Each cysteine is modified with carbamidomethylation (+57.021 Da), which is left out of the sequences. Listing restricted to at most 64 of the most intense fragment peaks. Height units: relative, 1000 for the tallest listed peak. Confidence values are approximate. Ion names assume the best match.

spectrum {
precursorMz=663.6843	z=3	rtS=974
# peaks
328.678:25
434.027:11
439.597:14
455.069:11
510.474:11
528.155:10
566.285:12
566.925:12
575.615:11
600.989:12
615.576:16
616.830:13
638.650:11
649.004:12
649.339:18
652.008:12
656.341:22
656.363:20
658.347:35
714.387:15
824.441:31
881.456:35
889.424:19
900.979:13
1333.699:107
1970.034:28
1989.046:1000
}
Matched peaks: 656.341 y(8) | 328.678 y(8)²⁺ | 824.441 y(10) | 881.456 y(11) | 900.979 y(20)²⁺ | 600.989 y(20)³⁺ | 714.387 b(7) | 1333.699 b(14) | 658.347 b(14)-H2O²⁺
Best candidate: TSAGQLRVTGHGPAPAGGGAAR
Assignment confidence: 0.60
Not ruled out: -
Observed mass: 1988.031 Da

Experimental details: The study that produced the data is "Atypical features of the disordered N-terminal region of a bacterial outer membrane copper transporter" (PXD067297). The material is from Caulobacter vibrioides NA1000. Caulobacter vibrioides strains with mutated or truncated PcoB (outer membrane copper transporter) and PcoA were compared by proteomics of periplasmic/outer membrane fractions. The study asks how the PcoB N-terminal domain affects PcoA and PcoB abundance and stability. Protein cleavage by trypsin. Spectra from timsTOF Pro.